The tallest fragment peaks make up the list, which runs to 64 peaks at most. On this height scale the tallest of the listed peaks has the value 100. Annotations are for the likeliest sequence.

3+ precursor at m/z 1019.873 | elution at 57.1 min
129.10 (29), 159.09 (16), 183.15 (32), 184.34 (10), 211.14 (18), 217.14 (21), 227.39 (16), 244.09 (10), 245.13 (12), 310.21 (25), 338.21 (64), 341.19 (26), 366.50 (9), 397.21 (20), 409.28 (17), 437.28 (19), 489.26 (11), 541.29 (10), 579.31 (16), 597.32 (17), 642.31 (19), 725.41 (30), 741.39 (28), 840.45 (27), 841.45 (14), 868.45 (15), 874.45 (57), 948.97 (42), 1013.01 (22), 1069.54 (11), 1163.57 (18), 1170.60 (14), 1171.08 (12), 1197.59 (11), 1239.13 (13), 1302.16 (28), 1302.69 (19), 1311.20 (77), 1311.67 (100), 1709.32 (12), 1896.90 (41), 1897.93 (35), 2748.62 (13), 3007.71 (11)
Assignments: 341.19 = y3, 642.31 = y6, 741.39 = y7, 840.45 = y8, 489.26 = y9^2, 1896.90 = y17, 948.97 = y17^2, 1013.01 = y18^2, 1069.54 = y19^2, 1170.60 = y21^2, 338.21 = b3, 437.28 = b4, 129.10 = y1-18, 1197.59 = y22-17^2, 1302.16 = y24-18^2, 310.21 = a3, 397.21 = int(PLAD), 159.09 = imm W
Proposed peptides:
* (-17.03)-QLIVPLADSLKPGTYTVDWHVVSVDGHK [90%]
Modifications: cyclisation to pyroglutamate on the N-terminus | Elemental formula: C141H217N35O41 | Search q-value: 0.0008 | From protein: Protein YobA (yobA, P0AA57) | Position in protein: 87-114 | Species: Escherichia coli | Observed mass: 3056.597 Da | Stretches of unproven order: Q1-I3, P5-A7, D8-S9, P12-W19, S23-D25, G26-K28

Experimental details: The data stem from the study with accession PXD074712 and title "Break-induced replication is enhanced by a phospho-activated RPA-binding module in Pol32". Species in the dataset: Escherichia coli and Saccharomyces cerevisiae. Conditions of this sample: material: recombinant Trx-Pol32 RBM (aa 248-264) fusion protein expressed in E. coli; treatment: in vitro kinase reaction with TAP-tagged Cdc7. Protease: trypsin. The measurements used Orbitrap Exploris 480 as the mass spectrometer and HCD for fragmentation.